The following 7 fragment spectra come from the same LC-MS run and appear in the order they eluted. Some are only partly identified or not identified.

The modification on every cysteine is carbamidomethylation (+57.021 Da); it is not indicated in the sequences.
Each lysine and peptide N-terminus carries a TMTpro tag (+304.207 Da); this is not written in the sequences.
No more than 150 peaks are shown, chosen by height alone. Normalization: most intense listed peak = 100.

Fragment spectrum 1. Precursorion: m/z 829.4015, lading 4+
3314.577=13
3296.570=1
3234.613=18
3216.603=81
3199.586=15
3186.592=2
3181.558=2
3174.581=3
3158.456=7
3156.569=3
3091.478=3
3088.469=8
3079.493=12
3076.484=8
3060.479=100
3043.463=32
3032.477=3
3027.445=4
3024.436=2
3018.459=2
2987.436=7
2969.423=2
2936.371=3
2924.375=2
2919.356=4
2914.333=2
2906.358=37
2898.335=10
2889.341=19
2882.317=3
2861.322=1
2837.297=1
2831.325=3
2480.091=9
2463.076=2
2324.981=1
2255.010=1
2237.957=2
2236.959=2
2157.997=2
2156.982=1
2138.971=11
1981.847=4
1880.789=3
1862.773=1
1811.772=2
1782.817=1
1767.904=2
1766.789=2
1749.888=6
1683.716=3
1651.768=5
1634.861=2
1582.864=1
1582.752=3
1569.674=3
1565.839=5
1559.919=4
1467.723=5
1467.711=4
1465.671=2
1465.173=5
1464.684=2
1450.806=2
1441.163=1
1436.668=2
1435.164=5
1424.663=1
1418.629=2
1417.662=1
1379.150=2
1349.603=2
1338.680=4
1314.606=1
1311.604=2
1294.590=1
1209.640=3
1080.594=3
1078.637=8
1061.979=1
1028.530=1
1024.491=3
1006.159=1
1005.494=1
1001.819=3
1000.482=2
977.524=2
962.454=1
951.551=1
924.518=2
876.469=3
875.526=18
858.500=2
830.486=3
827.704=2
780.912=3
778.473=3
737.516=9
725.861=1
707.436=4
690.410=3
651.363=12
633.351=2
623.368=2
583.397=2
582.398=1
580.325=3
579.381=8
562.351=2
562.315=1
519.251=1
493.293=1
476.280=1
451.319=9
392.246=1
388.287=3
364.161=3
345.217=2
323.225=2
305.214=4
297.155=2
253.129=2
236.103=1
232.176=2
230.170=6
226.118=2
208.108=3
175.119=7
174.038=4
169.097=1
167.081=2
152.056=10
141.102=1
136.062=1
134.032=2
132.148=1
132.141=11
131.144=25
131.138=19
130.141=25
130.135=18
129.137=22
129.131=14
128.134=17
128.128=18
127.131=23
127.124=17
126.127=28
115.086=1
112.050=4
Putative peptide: KPEDSERDS[Phospho]DEEEEKSQER (probable)
Formula: C114[13C]21H220N31[15N]6O56P
Calculated mass: 3313.5769 Da
Order not fixed by the main ion series: P2-D4, S5-R7, S16-E18
Annotated peaks:
tag reporter	126.127
tag reporter	131.144
tag reporter	130.141
tag reporter	127.131
tag reporter	129.137
tag reporter	131.138
tag reporter	128.128
tag reporter	130.135
tag reporter	127.124
tag reporter	128.134
tag reporter	129.131
precursor	3314.577
y15-H3PO4	2138.971
tag reporter	132.141
b1	737.516
y18-H3PO4	2480.091
b4	1078.637
y1	175.119
b10-H3PO4	1749.888
y9	1467.723
b8	1565.839
y11-H3PO4	1651.768
intact tag	305.214
y8	1338.680
y7	1209.640
y10	1582.752
y6	1080.594
y12-H3PO4	1766.789
y15 isotope	2237.957
b9-H3PO4	1634.861
b7	1450.806
y15	2236.959
y4	519.251
y5++	476.280
tag reporter	132.148
y5	951.551

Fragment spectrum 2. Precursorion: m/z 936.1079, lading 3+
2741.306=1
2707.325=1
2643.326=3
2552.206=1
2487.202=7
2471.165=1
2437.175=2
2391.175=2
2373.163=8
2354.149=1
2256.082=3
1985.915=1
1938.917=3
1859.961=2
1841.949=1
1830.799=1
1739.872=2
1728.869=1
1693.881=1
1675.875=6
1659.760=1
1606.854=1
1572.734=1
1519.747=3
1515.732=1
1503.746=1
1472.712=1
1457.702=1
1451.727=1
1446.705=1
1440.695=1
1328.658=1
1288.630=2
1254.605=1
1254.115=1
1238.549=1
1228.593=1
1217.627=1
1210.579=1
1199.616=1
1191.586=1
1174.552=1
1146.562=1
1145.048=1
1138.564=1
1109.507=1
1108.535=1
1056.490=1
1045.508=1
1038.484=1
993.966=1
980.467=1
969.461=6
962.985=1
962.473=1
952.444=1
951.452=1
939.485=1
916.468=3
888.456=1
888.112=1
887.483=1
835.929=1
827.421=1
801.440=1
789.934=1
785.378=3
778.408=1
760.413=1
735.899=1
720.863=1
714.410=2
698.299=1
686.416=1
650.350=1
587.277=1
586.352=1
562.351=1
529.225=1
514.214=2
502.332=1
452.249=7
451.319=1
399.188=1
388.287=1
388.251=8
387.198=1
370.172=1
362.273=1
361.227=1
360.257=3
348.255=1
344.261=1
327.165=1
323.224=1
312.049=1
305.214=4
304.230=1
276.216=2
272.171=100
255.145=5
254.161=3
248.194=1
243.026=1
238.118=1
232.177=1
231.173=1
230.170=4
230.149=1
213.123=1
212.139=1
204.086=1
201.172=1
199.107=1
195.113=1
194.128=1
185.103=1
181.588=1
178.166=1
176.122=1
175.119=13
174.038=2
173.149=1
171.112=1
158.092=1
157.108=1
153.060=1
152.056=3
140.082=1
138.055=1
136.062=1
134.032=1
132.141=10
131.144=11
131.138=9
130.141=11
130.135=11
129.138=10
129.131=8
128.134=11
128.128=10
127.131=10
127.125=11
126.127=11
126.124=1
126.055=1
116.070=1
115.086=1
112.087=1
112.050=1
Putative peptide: M[Oxidation]PTQSDEEKS[Phospho]PSPTAEDPR (probable)
Formula: C101[13C]14H187N26[15N]4O46PS
Calculated mass: 2805.3025 Da
Order not fixed by the main ion series: P2-T3, S5-D6, P11-S12, P13-T14, A15-E16
Annotated peaks:
y2	272.171
y1	175.119
tag reporter	127.125
tag reporter	130.135
tag reporter	131.144
tag reporter	130.141
tag reporter	126.127
tag reporter	128.134
tag reporter	129.138
tag reporter	127.131
tag reporter	132.141
tag reporter	128.128
tag reporter	131.138
tag reporter	129.131
b1	452.249
y9	969.461
y2-NH3	255.145
intact tag	305.214
b6-CH4SO	916.468
y7	785.378
y2-H2O	254.161
b10-H3PO4	1739.872
PTAED internal	514.214
b17-H3PO4	2437.175
b4-CH4SO	714.410
y10-H3PO4	1038.484
b9-CH4SO	1606.854
y13-H3PO4	1728.869
y1-NH3	158.092
b8-CH4SO	1174.552
b7-CH4SO	1045.508
b6	980.467
b3-CH4SO	586.352
y1-H2O	157.108
y5	587.277
b5-CH4SO	801.440
y3	387.198
y3-NH3	370.172
y1 isotope	176.122
b8	1238.549
PT-CO internal	171.112
b9++	835.929
b7	1109.507
PTQSD internal	529.225
PTQ internal	327.165
Imm-R-NH3	112.087
b3	650.350
EK internal	562.351
tag reporter	126.124
y9-NH3	952.444
y11-H3PO4++	735.899
b4	778.408
y9-H2O	951.452
PTAE internal	399.188
PT internal	199.107
b9-NH3++	827.421

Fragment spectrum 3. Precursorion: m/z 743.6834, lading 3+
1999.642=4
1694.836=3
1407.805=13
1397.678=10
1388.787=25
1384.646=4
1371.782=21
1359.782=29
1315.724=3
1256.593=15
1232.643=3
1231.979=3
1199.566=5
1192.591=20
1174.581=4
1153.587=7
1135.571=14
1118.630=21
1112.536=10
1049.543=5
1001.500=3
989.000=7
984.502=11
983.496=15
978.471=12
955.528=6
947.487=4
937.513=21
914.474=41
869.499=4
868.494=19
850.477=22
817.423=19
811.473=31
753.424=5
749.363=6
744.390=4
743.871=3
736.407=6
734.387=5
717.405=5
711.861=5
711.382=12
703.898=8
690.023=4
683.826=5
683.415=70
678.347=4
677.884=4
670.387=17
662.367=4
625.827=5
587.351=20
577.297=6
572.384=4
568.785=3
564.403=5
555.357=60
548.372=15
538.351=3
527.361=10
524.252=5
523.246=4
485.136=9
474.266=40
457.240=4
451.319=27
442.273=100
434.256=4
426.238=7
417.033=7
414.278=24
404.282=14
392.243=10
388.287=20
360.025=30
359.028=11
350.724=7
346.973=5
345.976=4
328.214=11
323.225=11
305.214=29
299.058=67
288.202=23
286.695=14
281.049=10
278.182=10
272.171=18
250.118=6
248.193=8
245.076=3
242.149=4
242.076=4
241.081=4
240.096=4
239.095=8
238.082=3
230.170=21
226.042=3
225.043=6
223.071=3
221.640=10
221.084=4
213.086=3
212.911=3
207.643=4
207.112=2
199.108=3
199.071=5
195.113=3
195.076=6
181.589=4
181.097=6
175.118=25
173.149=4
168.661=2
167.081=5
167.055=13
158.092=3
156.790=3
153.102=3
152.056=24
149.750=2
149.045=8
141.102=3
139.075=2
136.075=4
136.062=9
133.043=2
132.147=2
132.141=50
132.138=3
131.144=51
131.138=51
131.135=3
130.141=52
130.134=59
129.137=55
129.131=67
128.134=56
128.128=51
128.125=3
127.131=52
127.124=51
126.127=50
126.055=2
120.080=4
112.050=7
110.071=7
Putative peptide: HLQQGSES[Phospho]PM[Oxidation]M[Oxidation]IGELR (secure)
Formula: C83[13C]7H151N24[15N]2O33PS2
Calculated mass: 2228.0291 Da
Order not fixed by the main ion series: E7-S8, P9-M10, G13-E14
Annotated peaks:
b1	442.273
b3	683.415
tag reporter	129.131
b2	555.357
tag reporter	130.134
tag reporter	128.134
tag reporter	129.137
tag reporter	130.141
tag reporter	127.131
tag reporter	131.138
tag reporter	131.144
tag reporter	128.128
tag reporter	127.124
tag reporter	126.127
tag reporter	132.141
y8-CH4SO	914.474
y4	474.266
b4	811.473
intact tag	305.214
y1	175.118
a1	414.278
y2	288.202
b5-H2O	850.477
b6-H2O	937.513
y5	587.351
y7-CH4SO	817.423
b5	868.494
y6-CH4SO	670.387
y8	978.471
b2++	278.182
b1++	221.640
a2	527.361
b10-H3PO4	1397.678
b8-H3PO4	1153.587
Imm-H	110.071
b5-NH3++	426.238
b8-H3PO4++	577.297
b6	955.528
y6	734.387
y9-H3PO4++	524.252
b9-H3PO4++	625.827
b5 isotope	869.499
y4-NH3	457.240
y1-NH3	158.092
tag reporter	128.125
tag reporter	131.135
tag reporter	132.138
tag reporter	132.147

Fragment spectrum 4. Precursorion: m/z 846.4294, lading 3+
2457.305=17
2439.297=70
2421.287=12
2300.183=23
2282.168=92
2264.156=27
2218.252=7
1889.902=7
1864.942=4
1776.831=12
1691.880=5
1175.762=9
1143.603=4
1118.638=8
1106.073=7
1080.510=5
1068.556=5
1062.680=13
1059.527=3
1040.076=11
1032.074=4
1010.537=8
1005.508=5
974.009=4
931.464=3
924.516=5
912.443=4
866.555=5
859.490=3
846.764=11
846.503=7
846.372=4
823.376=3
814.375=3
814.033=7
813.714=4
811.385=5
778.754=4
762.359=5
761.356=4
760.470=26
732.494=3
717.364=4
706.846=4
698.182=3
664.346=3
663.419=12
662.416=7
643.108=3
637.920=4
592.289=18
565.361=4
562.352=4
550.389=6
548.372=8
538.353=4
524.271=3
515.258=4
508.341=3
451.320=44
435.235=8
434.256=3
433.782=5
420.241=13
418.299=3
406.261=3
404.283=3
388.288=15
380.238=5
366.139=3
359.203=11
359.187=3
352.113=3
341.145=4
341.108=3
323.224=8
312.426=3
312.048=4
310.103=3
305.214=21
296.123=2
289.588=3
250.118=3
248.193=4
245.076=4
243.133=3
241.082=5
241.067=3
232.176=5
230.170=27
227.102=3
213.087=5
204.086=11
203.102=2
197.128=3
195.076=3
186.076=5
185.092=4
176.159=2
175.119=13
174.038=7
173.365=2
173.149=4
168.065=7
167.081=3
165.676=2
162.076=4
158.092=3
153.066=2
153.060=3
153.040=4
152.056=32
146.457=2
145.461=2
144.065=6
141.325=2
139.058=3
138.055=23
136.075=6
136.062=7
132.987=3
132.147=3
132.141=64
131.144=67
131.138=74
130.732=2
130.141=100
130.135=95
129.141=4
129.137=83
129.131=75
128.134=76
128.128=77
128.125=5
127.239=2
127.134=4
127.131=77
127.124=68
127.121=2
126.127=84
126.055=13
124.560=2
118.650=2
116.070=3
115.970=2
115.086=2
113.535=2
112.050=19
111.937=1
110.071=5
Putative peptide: DGDSGSLGSPSASRES[Phospho]LVK (favoured) or DGDSGSLGSPSAS[Phospho]RESLVK (outside chance) or DGDSGSLGSPS[Phospho]ASRESLVK (outside chance)
Localization is not certain.
Annotated peaks under the best match:
tag reporter	130.141
tag reporter	130.135
tag reporter	126.127
tag reporter	129.137
tag reporter	128.128
tag reporter	127.131
tag reporter	128.134
tag reporter	129.131
tag reporter	131.138
tag reporter	127.124
tag reporter	131.144
tag reporter	132.141
y1	451.320
intact tag	305.214
b3	592.289
b1	420.241
b16-H3PO4	1776.831
y18-H3PO4++	1010.537
b17-H3PO4	1889.902
y2	550.389
b9	1080.510
y16-H3PO4++	924.516
tag reporter	128.125
tag reporter	127.134
tag reporter	129.141
b6	823.376
y4-H3PO4	732.494
y18++	1059.527
tag reporter	132.147
tag reporter	127.121

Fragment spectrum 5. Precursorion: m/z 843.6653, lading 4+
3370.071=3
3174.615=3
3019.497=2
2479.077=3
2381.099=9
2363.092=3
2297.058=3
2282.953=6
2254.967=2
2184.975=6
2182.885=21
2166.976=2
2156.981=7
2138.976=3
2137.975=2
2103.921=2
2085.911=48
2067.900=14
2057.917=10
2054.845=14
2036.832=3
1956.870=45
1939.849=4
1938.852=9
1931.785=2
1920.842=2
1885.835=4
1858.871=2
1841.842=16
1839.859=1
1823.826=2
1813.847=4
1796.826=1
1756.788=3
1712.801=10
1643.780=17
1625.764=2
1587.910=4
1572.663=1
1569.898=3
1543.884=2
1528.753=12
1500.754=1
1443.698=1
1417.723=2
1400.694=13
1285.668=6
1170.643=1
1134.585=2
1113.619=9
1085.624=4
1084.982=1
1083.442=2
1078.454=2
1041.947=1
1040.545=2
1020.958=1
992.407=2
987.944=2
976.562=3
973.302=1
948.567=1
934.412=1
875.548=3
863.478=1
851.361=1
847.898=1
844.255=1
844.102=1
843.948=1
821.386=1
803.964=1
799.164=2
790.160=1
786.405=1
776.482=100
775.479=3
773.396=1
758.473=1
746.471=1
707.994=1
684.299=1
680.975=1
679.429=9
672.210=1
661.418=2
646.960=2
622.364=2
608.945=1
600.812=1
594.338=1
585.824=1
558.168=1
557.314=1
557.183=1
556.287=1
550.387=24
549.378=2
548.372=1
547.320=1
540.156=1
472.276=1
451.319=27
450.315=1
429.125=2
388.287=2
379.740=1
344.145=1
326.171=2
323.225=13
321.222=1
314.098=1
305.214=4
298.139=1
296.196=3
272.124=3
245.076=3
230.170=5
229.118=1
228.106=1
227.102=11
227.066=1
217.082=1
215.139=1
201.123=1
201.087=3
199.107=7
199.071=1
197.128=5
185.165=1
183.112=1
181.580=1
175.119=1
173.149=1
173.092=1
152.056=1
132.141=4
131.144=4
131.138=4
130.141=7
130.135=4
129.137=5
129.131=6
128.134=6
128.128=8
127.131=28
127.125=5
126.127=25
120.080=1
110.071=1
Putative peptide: AEALSSLHGDDQDS[Phospho]EDEVLTVPEVK (secure)
Formula: C128[13C]14H230N31[15N]4O56P
Calculated mass: 3370.6314 Da
Order not fixed by the main ion series: A1-S6, S14-D16, E17-V18, L19-T20
Annotated peaks:
y4	776.482
b17-H3PO4	2085.911
b16-H3PO4	1956.870
tag reporter	127.131
y1	451.319
tag reporter	126.127
y2	550.387
b13	1643.780
b15-H3PO4	1841.842
b16	2054.845
b11	1400.694
b12	1528.753
PE internal	227.102
b14-H3PO4	1712.801
y3	679.429
b8	1113.619
tag reporter	128.128
tag reporter	130.141
PE-CO internal	199.107
b18-H3PO4	2184.975
b10	1285.668
tag reporter	128.134
tag reporter	129.131
b18	2282.953
tag reporter	127.125
tag reporter	129.137
VP internal	197.128
tag reporter	131.138
tag reporter	132.141
tag reporter	131.144
tag reporter	130.135
intact tag	305.214
a8	1085.624
ED internal	245.076
EA internal	201.087
y5	875.548
b7	976.562
b16-H2O	2036.832
b20-H2O	2479.077
a18	2254.967
VPE internal	326.171
b13-H2O	1625.764
y3-H2O	661.418
b17-H2O++	1083.442
y4-H2O++	379.740
EA-CO internal	173.092
b8++	557.314
a12	1500.754
LS-H2O internal	183.112
b6	863.478
LS internal	201.123
PE internal isotope	228.106
LT internal	215.139
ED-H2O internal	227.066
DEV internal	344.145
a7	948.567
b9	1170.643
ED-CO internal	217.082
b9++	585.824
y4-H2O	758.473
Imm-H	110.071
EV internal	229.118

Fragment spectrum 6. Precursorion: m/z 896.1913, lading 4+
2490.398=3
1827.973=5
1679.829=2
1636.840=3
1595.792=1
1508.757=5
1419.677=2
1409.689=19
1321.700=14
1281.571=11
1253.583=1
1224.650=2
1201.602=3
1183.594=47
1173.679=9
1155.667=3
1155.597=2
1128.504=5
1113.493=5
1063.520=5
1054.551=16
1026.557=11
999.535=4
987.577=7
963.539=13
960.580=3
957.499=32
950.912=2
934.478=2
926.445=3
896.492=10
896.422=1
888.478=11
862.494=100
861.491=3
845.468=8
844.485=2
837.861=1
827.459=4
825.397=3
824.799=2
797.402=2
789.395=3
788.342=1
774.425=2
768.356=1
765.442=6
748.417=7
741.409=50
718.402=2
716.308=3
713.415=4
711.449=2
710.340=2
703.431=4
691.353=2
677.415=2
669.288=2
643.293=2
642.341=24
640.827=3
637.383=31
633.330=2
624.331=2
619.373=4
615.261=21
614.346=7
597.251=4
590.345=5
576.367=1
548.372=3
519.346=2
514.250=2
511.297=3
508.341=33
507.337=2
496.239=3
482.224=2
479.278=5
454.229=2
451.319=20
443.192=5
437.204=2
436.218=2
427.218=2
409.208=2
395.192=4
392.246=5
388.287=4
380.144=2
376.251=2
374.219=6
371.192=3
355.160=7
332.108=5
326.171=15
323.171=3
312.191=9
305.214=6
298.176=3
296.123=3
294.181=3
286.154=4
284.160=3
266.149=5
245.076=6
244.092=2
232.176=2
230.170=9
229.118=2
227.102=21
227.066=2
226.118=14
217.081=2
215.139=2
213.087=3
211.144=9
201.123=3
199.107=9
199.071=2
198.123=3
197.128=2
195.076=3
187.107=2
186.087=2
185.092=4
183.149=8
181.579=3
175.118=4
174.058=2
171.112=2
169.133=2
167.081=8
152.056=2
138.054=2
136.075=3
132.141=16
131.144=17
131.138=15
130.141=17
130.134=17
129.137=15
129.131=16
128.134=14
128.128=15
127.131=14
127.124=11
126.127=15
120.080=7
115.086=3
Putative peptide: SSYVFS[Phospho]PEPEVSTPSVSEDPLTPQEGK (secure)
Formula: C143[13C]14H244N31[15N]4O57P
Calculated mass: 3580.7359 Da
Order not fixed by the main ion series: S6-E8, P9-D19, P20-L21
Annotated peaks:
y5	862.494
b4	741.409
b8-H3PO4	1183.594
y2	508.341
b6-H3PO4	957.499
y3	637.383
b3	642.341
PE internal	227.102
PSVSED internal	615.261
y1	451.319
b10-H3PO4	1409.689
tag reporter	130.134
tag reporter	131.144
tag reporter	130.141
tag reporter	129.131
b7-H3PO4	1054.551
tag reporter	132.141
tag reporter	128.128
tag reporter	129.137
PEV internal	326.171
tag reporter	126.127
tag reporter	131.138
tag reporter	128.134
tag reporter	127.131
PQ internal	226.118
y6	963.539
tag reporter	127.124
b8	1281.571
b5	888.478
y8	1173.679
TP internal	199.107
PL internal	211.144
PLT internal	312.191
PS-H2O internal	167.081
PL-CO internal	183.149
y5-NH3	845.468
Imm-F	120.080
PQE internal	355.160
a3	614.346
y4-NH3	748.417
y4-H2O++	374.219
intact tag	305.214
ED internal	245.076
y4	765.442
PSV-H2O internal	266.149
b11-H3PO4	1508.757
b2	479.278
SED internal	332.108
b1	392.246
a4	713.415
PS internal	185.092
y3-H2O	619.373
PSVS internal	371.192
PQ-CO internal	198.123
PLT-H2O internal	294.181
PSV internal	284.160
EV-CO internal	201.123
DP internal	213.087
Imm-Y	136.075
y8-H2O	1155.667
y5-H2O	844.485
ED-H2O internal	227.066
DPLT internal	427.218
TP-CO internal	171.112
SE internal	217.081
LT internal	215.139
LT-H2O internal	197.128
b3-H2O	624.331
SE-H2O internal	199.071
VS internal	187.107
EV internal	229.118
PEVST internal	514.250
b12-H3PO4	1595.792
a8	1253.583

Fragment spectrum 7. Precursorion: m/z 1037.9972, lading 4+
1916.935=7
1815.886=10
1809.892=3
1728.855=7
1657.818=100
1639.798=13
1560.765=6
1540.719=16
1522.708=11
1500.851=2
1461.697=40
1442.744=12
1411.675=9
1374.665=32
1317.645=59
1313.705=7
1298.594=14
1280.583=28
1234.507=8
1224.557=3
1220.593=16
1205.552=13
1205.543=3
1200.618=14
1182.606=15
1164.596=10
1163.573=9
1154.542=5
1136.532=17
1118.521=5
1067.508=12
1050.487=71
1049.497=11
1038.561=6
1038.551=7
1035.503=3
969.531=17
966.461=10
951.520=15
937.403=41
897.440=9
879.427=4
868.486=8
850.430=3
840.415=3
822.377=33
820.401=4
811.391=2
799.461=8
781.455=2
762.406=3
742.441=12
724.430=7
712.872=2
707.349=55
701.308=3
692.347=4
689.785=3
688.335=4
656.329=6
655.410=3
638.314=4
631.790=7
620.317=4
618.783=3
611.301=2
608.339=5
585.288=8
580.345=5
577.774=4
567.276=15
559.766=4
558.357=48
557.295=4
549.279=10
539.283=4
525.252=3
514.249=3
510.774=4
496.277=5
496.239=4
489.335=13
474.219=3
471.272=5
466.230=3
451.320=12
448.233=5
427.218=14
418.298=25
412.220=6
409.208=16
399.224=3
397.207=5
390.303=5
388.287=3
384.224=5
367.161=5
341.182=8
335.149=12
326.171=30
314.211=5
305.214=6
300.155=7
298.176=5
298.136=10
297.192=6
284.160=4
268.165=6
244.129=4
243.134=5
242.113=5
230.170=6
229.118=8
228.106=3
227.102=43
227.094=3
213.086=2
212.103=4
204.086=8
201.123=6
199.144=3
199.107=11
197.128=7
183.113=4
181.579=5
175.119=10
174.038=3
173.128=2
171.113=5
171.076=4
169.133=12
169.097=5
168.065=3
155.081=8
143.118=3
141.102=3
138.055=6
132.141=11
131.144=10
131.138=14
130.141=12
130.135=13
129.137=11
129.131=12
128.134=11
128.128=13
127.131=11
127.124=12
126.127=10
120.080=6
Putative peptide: LAS[Phospho]PSGS[Phospho]TSSGLEVVAPEVTSAPVSGPGILDDSATICR (probable) or LAS[Phospho]PSGST[Phospho]SSGLEVVAPEVTSAPVSGPGILDDSATICR (outside chance)
Localization is not certain.
Formula: C163[13C]7H285N43[15N]2O68P2S
Calculated mass: 4147.9598 Da
Order not fixed by the main ion series: P4-S5, S7-V19
Annotated peaks under the best match:
y16	1657.818
y9	1050.487
y12	1317.645
y6	707.349
b3-H3PO4	558.357
PE internal	227.102
y8	937.403
y14	1461.697
y7	822.377
y13	1374.665
PEV internal	326.171
b1	418.298
b13-H3PO4	1540.719
y11	1220.593
PEVT internal	427.218
tag reporter	131.138
b11-H3PO4	1298.594
tag reporter	130.135
b2	489.335
b14-H3PO4	1639.798
tag reporter	128.128
tag reporter	127.124
tag reporter	129.131
PV-CO internal	169.133
tag reporter	130.141
b5-H3PO4	742.441
y2	335.149
b8-H3PO4	1067.508
PE-CO internal	199.107
tag reporter	127.131
tag reporter	128.134
tag reporter	132.141
tag reporter	129.137
b7-H3PO4	966.461
tag reporter	126.127
y18	1815.886
y4	549.279
y1	175.119
tag reporter	131.144
b12-H3PO4	1411.675
y10	1163.573
b6	897.440
PEVTSA internal	585.288
b6-H3PO4	799.461
EV internal	229.118
b9-H2O	1234.507
PVSG internal	341.182
GP internal	155.081
PV internal	197.128
y17	1728.855
y19	1916.935
GLE internal	300.155
b3	656.329
intact tag	305.214
VT internal	201.123
y15	1560.765
VAP internal	268.165
LE internal	243.134
a1	390.303
GL internal	171.113
y3	448.233
PSG internal	242.113
VAPE internal	397.207
b9-H3PO4	1154.542
PGILD internal	496.277
AP internal	169.097
VT-H2O internal	183.113
PVS internal	284.160
y5	620.317
b6-H2O	879.427
y16-H2O++	820.401
GPG internal	212.103
VSG internal	244.129
PEVTS internal	514.249
b16-H3PO4	1809.892
GLEV internal	399.224
GL-CO internal	143.118
VV internal	199.144
PE internal isotope	228.106
AP-CO internal	141.102
b5	840.415
b4-H3PO4	655.410
PGILDD internal	611.301
VT-CO internal	173.128

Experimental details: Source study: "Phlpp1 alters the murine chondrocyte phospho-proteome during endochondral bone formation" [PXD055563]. This sample is of Mus musculus origin. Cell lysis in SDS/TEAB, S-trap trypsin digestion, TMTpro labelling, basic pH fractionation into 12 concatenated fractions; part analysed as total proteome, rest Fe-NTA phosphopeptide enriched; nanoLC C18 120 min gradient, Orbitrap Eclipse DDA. Experimental condition: material: chondrocytes; extract: phosphopeptide enriched (Fe-NTA); fraction: 02. Digestion of the proteins employed trypsin.